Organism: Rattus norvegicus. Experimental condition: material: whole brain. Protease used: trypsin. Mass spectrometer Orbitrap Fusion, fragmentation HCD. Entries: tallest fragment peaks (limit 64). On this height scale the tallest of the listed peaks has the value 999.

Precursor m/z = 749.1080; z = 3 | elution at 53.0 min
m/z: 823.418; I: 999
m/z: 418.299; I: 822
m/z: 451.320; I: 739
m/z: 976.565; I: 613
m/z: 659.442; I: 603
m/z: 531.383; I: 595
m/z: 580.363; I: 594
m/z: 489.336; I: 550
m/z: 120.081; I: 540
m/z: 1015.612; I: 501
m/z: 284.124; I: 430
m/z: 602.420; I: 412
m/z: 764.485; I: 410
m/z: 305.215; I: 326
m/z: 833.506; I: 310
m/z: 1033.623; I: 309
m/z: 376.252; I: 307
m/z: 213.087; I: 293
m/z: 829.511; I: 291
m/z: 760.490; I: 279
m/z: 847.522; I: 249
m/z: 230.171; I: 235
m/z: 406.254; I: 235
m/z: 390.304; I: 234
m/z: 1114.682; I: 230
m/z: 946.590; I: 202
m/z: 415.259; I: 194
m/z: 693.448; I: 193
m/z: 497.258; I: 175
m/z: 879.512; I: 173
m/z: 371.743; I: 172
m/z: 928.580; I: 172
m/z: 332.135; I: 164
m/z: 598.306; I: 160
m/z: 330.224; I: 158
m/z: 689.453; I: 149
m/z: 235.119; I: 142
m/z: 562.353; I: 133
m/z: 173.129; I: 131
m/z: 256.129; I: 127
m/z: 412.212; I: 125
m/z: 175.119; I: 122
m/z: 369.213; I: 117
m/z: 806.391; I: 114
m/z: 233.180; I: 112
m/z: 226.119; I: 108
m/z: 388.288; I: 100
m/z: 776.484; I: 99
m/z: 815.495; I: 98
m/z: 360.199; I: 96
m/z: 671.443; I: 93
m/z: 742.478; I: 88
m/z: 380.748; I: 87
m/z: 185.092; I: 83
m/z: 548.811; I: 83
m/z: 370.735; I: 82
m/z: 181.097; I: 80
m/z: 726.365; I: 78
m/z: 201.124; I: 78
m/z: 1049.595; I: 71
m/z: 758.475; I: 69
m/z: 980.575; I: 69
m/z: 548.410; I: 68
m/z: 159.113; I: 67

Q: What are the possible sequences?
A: [TMTpro]-LLQTSVSVHPDAIEK[TMTpro] (99%)

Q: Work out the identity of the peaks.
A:
- PD-28 internal, 185.092
- PD internal, 213.087
- HP internal, 235.119
- PDA internal, 284.124
- tag ion, 305.215
- a1, 390.304
- b1, 418.299
- y1, 451.320
- b2, 531.383
- y2-18, 562.353
- y2, 580.363
- b3, 659.442
- y3, 693.448
- b4-18, 742.478
- b4, 760.490
- y4, 764.485
- b5-18, 829.511
- b5, 847.522
- y5, 879.512
- b6-18, 928.580
- b6, 946.590
- y6, 976.565
- b7-18, 1015.612
- b7, 1033.623
- b8-18, 1114.682

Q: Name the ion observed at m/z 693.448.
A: The peak at m/z 693.448 is the ion y3, which here means the last 3 residues (IEK), charge 1+.